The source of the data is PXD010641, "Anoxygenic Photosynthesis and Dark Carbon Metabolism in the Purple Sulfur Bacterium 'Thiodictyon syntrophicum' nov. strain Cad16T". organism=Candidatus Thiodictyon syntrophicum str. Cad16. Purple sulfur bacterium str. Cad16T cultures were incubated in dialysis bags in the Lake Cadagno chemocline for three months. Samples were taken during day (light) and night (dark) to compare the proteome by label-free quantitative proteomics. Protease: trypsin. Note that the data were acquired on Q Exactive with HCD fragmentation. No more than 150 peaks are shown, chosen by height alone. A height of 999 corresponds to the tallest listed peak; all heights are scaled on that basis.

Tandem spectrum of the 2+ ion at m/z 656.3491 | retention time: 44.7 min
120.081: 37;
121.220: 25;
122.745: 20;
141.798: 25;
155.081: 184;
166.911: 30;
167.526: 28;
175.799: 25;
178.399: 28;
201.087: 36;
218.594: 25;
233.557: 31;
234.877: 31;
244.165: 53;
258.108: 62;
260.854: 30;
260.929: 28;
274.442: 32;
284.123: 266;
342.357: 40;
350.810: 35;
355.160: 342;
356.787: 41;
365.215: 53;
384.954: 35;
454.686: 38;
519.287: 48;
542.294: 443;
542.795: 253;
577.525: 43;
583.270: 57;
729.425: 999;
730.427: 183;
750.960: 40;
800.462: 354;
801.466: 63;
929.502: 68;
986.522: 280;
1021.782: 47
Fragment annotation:
519.29 y5
729.43 y7 +PL
365.22 y7^2+
800.46 y8 +A
929.50 y9 +E
986.52 y10 +G
542.29 y11^2+ +P
583.27 b6
155.08 internal PG
201.09 internal EA
258.11 internal GEA
284.12 internal PGE
355.16 internal PGEA
542.80 y11^2+ 13C
730.43 y7 13C
801.47 y8 13C
Best match: IDPGEAPLATATR [near certain]
Modifications: none
Intensity explained: 83%
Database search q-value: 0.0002
Protein: GDP-mannose pyrophosphatase (THSYN_19880, A0A2K8UBL6)
Position in protein: 77-89
Observed mass: 1310.684 Da
Order not shown by the fragments: I1-D2, P7-L8, A9-R13